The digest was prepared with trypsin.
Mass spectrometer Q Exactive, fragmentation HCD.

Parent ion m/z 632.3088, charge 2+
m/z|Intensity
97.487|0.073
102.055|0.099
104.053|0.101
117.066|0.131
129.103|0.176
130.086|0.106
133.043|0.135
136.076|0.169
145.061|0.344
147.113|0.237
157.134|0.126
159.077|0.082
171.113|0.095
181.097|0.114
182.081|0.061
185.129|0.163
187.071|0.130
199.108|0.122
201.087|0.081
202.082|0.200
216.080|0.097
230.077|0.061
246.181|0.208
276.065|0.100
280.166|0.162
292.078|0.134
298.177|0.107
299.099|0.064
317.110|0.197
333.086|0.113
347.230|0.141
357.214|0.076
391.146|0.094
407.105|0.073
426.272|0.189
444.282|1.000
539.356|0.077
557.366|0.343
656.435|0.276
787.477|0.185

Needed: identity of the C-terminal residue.
The residue is lysine (K).

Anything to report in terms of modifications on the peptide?
Yes, the peptide bears carbamidomethylation on C5 and oxidation on M6.

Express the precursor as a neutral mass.
1262.603 Da, where the mass equals 2 times (m/z − 1.00728).

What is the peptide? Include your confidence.
AGGDC(cam)M(ox)VLPTVK (confidence 0.99)

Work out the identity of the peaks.
147.113 y1, 246.181 y2, 347.230 y3, 444.282 y4, 557.366 y5, 656.435 y6, 129.103 y1-H2O, 130.086 y1-NH3, 426.272 y4-H2O, 539.356 y5-H2O, 171.113 internal PT-CO, 181.097 internal PT-H2O, 199.108 internal PT, 230.077 internal GGD, 276.065 internal DC(cam), 280.166 internal PTV-H2O, 298.177 internal PTV, 333.086 internal GDC(cam), 104.053 imm(M), 133.043 imm(C(cam))

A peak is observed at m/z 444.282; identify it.
That's y4 at m/z 444.282, in other words the last 4 residues (PTVK), charge 1+.

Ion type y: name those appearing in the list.
y1, y2, y3, y4, y5 and y6.

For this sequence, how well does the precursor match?
The theoretical m/z is 632.3072, which gives an error of +2.5 ppm.

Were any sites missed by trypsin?
Missed sites: 0.